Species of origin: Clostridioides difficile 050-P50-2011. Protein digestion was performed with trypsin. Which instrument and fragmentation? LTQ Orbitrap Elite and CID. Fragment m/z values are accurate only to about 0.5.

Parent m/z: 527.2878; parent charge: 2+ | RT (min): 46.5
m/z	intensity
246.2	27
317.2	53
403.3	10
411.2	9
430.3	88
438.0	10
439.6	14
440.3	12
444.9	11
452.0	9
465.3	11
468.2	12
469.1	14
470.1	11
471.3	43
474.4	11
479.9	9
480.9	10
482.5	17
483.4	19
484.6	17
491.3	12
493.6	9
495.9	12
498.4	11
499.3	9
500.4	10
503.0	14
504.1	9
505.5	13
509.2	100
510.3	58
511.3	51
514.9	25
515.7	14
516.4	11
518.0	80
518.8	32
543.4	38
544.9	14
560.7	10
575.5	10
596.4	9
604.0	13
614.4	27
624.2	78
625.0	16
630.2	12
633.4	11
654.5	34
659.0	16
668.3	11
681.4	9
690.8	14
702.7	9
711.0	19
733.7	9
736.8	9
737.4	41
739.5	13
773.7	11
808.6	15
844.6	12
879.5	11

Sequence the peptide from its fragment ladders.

The precursor's neutral mass is 1052.561 Da, given m/z 527.2878 and charge 2+.

y ladder as read from the C-terminus, with water plus a proton (19.018) as the base:
y2 246.2: +227.2 = maybe A + R, or K/Q + V, or L/I + N; order not shown
y3 317.2: +71.0 = A
y4 430.3: +113.1 = L/I
y5 543.4: +113.1 = L/I
y6 614.4: +71.0 = A
What remains between the final y ion and the whole peptide (MH+)? 439.2 = an unassigned stretch

b ladder, read from the N-terminal end, beginning with a proton (1.007):
b ion 440.3: +439.3 = an unassigned stretch
b ion 624.2: +183.9 = maybe A + L/I, or P + S; order not shown
b ion 737.4: +113.2 = L/I
b ion 879.5: +142.1 = a mass that would fit A + A
Interval from the last b ion to the full peptide (MH+ less H2O): 156.1 = R

Joining the ladders at b 879.5 and y 246.2: 71.1 = A

Putting the steps together: [439.3]ALLAAR. This is not a full sequence. Each L may be isoleucine.

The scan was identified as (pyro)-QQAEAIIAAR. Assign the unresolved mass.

(pyro)-QQAE weighs 439.170, for the gap of 439.3.
Peptide mass: 1052.561 Da (calculated).

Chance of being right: 99%
Assignments: y2 246.2, y3 317.2, y4 430.3, b4 440.3, parent-H2O 2+ 518.0, y5 543.4, y6 614.4, b6 624.2, b7 737.4, b9 879.5